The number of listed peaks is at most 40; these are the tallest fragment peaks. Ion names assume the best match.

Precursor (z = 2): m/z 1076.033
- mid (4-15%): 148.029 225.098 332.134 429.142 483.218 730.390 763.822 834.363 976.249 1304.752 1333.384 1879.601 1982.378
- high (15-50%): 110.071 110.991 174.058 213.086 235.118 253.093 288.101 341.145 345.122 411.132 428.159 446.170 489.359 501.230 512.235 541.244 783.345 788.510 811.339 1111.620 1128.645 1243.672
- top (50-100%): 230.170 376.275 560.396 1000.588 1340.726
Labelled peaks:
| m/z | ion |
|---|---|
| 376.28 | y1 |
| 489.36 | y2 |
| 560.40 | y3 |
| 788.51 | y5 |
| 1000.59 | y7 |
| 1128.65 | y8 |
| 1243.67 | y9 |
| 1340.73 | y10 |
| 174.06 | b1 |
| 288.10 | b2 |
| 345.12 | b3 |
| 446.17 | b4 |
| 811.34 | b7 |
| 1111.62 | y8-NH3 |
| 730.39 | y11-H2O++ |
| 428.16 | b4-H2O |
| 429.14 | b4-NH3 |
| 541.24 | b5-H2O |
| 783.35 | a7 |
| 213.09 | internal PD |
| 225.10 | internal DH-CO |
| 235.12 | internal HP |
| 253.09 | internal DH |
| 341.15 | internal PDQ |
| 512.24 | internal PDLDA |
| 110.07 | immonium H |
| 230.17 | whole tag |
Likeliest peptide: [Acetyl]-MNGTLDHPDQPDLDAIK[TMT6plex] (almost certain)
Mods: acetylation on the N-terminus and a TMT 6/10/11-plex tag on K17
Chemical formula: C89[13C]4H148N23[15N]O32S
Calculated mass: 2150.0517 Da
Share of listed intensity explained: 83%
Protein: CUGBP Elav-like family member 1 (Celf1, P28659)
Position in protein: 1-17
Protein's organism: Mus musculus
Measured neutral mass: 2150.051 Da
Residues whose order the peaks leave open: L5-H7, P11-D12, L13-D14

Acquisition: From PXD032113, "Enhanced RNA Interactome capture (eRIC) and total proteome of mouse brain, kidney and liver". Derived from Mus musculus. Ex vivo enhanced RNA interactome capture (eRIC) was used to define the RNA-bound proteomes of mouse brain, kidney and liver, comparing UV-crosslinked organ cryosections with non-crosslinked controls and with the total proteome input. Experimental condition: strain: C57BL/6J; genotype: wild type. Peptides were generated by digestion with trypsin. Instrument: Orbitrap Fusion Lumos.